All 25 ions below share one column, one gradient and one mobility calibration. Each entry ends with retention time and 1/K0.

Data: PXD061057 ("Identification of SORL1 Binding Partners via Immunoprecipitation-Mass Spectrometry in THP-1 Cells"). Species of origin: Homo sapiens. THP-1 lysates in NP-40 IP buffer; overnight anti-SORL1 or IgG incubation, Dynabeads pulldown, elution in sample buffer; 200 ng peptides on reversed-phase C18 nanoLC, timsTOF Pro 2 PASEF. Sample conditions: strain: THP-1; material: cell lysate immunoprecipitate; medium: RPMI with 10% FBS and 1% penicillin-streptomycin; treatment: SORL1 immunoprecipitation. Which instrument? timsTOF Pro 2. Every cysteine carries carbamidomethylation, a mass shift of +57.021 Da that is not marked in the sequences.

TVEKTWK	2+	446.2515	5.8	0.786
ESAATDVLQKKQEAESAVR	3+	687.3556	14.8	0.910
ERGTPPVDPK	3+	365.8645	6.7	0.699
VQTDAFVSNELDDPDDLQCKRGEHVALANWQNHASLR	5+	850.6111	26.2	1.029
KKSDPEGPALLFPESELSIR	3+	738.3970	30.1	0.924
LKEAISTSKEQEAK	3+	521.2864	6.5	0.814
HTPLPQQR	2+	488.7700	6.3	0.805
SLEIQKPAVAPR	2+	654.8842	15.2	0.959
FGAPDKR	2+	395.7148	5.9	0.752
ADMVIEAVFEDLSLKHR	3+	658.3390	39.0	0.864
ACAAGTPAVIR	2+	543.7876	12.1	0.848
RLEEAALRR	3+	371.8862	7.5	0.706
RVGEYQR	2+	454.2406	1.5	0.795
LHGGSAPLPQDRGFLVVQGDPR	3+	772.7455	22.3	0.928
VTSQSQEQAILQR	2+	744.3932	13.4	0.993
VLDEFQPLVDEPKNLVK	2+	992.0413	29.9	1.166
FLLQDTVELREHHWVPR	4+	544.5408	25.7	0.814
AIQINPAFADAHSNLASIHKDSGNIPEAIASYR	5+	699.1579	29.3	0.918
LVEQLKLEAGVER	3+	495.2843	19.9	0.791
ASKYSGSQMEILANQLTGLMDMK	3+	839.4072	40.3	0.921
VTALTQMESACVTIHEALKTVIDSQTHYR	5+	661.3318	41.6	0.889
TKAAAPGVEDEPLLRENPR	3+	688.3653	16.4	0.945
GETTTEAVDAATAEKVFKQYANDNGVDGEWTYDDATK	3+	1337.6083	32.4	1.150
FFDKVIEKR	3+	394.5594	13.7	0.725
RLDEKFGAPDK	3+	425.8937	9.3	0.726